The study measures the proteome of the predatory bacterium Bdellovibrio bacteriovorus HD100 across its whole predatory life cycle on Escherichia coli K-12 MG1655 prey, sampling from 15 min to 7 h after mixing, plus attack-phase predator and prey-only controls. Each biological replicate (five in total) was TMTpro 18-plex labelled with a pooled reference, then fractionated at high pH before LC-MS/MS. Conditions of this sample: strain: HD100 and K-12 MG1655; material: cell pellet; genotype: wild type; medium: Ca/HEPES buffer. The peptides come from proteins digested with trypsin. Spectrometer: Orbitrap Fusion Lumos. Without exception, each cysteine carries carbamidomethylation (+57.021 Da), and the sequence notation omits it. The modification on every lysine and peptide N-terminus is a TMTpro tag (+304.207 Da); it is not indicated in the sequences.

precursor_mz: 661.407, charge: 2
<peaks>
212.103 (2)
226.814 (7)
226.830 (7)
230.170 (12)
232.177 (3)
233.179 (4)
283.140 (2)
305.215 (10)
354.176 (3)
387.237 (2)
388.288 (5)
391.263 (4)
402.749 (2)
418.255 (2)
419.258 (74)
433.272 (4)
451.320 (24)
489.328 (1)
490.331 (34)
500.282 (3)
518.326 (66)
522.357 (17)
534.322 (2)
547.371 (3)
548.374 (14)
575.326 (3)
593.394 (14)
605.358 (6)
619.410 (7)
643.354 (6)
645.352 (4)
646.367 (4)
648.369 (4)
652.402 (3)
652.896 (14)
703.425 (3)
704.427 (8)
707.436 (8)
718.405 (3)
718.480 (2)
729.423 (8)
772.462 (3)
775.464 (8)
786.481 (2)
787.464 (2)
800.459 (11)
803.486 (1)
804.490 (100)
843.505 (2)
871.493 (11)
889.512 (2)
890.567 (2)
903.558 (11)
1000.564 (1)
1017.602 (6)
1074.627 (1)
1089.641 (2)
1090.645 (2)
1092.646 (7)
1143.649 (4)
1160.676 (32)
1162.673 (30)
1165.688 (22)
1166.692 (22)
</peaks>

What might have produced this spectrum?
NVPNAAK (confidence 99%)

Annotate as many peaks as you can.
{"int(PN)": 212.10, "int(PNA)": 283.14, "whole tag": 305.22, "int(PNAA)": 354.18, "a1": 391.26, "y5²⁺": 402.75, "b1": 419.26, "y1": 451.32, "a2": 490.33, "b2": 518.33, "y2": 522.36, "y3": 593.39, "prec-H2O²⁺": 652.40, "prec-NH3²⁺": 652.90, "y4": 707.44, "b4": 729.42, "a5": 772.46, "y5-NH3": 787.46, "b5": 800.46, "y5": 804.49, "a6": 843.51, "b6": 871.49, "y6": 903.56}
Probable second peptide in the scan: QTAVAPK, 2+, precursor 661.92. Ions: b2 534.32, y2 548.37, b3 605.36, y3 619.41, b4 704.43, y4 718.48, b5 775.46, y6 890.57